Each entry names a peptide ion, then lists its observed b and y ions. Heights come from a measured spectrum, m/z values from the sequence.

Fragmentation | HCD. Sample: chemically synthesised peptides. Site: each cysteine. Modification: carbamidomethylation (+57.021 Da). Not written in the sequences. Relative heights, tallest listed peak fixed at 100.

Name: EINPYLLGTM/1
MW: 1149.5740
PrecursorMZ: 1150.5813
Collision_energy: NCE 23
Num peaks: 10
357.177 6 b3
454.230 2 b4
534.296 6 y5
617.293 19 b5
730.377 79 b6
794.412 53 y7
843.461 100 b7
900.483 29 b8
908.455 16 y8
1001.530 40 b9

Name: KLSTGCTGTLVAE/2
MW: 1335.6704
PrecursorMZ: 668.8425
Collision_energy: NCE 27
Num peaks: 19
148.060 44 y1
219.098 100 y2
242.186 2 b2
318.166 13 y3
329.218 2 b3
430.266 2 b4
431.250 2 y4
453.721 10 b9^2
510.263 19 b10^2
559.797 13 b11^2
595.316 4 b12^2
647.318 3 b6
690.367 1 y7
748.366 4 b7
805.387 3 b8
906.435 32 b9
1019.519 87 b10
1118.587 57 b11
1189.625 7 b12

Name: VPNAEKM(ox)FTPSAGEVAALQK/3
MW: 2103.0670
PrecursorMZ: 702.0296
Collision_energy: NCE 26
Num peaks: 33
147.113 6 y1
197.128 9 b2
275.171 6 y2
382.208 2 b4
388.255 4 y3
459.293 6 y4
467.229 4 b8^2
511.251 9 b5
517.752 30 b9^2
530.330 17 y5
535.796 100 y11^2
586.320 9 y12^2
609.795 6 b11^2
629.398 13 y6
639.346 4 b6
645.313 13 b12^2
673.824 4 b13^2
738.345 11 b14^2
758.441 6 y7
787.880 4 b15^2
797.419 4 y15^2
815.462 43 y8
823.398 9 b16^2
858.917 4 b17^2
861.940 4 y16^2
886.499 21 y9
897.459 9 y17^2
933.450 9 b8
954.480 15 y18^2
973.531 17 y10
1003.007 6 y19^2
1034.498 32 b9
1070.584 81 y11

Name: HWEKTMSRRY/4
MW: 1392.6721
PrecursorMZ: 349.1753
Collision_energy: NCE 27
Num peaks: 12
182.081 2 y1
291.161 10 y4^2
324.146 25 b2
341.669 4 b5^2
356.682 44 y5^2
404.873 4 b9^3
407.205 100 y6^2
419.545 5 y9^3
453.188 9 b3
471.253 13 y7^2
535.774 7 y8^2
581.283 4 b4

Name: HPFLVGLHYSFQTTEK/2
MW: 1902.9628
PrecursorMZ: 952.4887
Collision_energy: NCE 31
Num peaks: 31
147.113 9 y1
235.119 100 b2
276.155 4 y2
377.203 15 y3
382.187 6 b3
478.251 21 y4
495.271 7 b4
594.340 6 b5
606.309 5 y5
649.838 6 b11^2
651.361 4 b6
705.357 15 y12^2
753.378 7 y6
761.899 6 y13^2
764.445 10 b7
835.433 6 y14^2
840.410 19 y7
879.436 3 b15^2
883.959 24 y15^2
901.504 4 b8
1003.473 17 y8
1064.568 5 b9
1140.532 24 y9
1253.616 6 y10
1298.668 5 b11
1310.638 23 y11
1409.706 16 y12
1426.727 3 b12
1522.790 14 y13
1669.858 15 y14
1766.911 5 y15

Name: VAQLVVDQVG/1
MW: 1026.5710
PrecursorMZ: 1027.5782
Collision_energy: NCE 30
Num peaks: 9
171.113 7 b2
299.171 81 b3
303.166 3 y3
412.255 100 b4
511.324 79 b5
610.392 18 b6
725.419 11 b7
853.478 17 b8
952.546 7 b9

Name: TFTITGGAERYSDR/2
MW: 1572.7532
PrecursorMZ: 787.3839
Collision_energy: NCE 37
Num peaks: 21
175.119 100 y1
249.123 79 b2
290.146 4 y2
350.171 44 b3
377.178 8 y3
463.255 3 b4
477.225 4 y8^2
505.736 5 y9^2
540.241 13 y4
556.260 10 y10^2
612.802 10 y11^2
663.326 22 y12^2
678.346 5 b7
696.342 3 y5
736.860 10 y13^2
1010.465 5 y9
1034.526 6 b10
1111.513 6 y10
1284.622 4 b12
1325.644 3 y12
1399.649 31 b13

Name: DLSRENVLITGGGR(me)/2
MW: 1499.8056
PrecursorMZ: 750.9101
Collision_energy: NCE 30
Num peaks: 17
189.135 7 y1
360.199 3 y4
461.247 7 y5
472.251 3 b4
574.331 6 y6
636.855 2 y12^2
687.415 8 y7
693.397 100 y13^2
814.405 2 b7
900.526 6 y9
927.489 3 b8
1029.569 8 y10
1040.573 8 b9
1141.621 2 b10
1198.643 3 b11
1255.664 3 b12
1312.686 8 b13